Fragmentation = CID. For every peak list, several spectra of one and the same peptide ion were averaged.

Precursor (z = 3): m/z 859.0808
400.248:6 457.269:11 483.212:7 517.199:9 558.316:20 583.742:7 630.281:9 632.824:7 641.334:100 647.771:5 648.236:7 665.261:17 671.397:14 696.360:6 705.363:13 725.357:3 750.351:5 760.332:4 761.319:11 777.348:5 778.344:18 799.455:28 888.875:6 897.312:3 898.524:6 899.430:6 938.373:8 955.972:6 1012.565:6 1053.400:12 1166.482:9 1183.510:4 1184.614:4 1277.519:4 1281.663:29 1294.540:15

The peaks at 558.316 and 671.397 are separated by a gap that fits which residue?
gap=113.081; residue=leucine or isoleucine (L/I); residue mass=113.084

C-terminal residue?
The residue is lysine (K).

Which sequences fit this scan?
GVC(cam)SNFLC(cam)DLQPGDNVQITGPVGK - near certain, 99%

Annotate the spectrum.
y4 400.248, y5 457.269, PGDNV internal 483.212, C(cam)DLQ internal 517.199, y6 558.316, y13-NH3++ 632.824, y13++ 641.334, b6-NH3 648.236, b6 665.261, y7 671.397, y14-H2O++ 696.360, y14++ 705.363, a7 750.351, b7-H2O 760.332, b7-NH3 761.319, b7 778.344, y8 799.455, y9 898.524, y17++ 899.430, b8 938.373, y18++ 955.972, y10 1012.565, b9 1053.400, b10 1166.482, y12 1184.614, b11-NH3 1277.519, y13 1281.663, b11 1294.540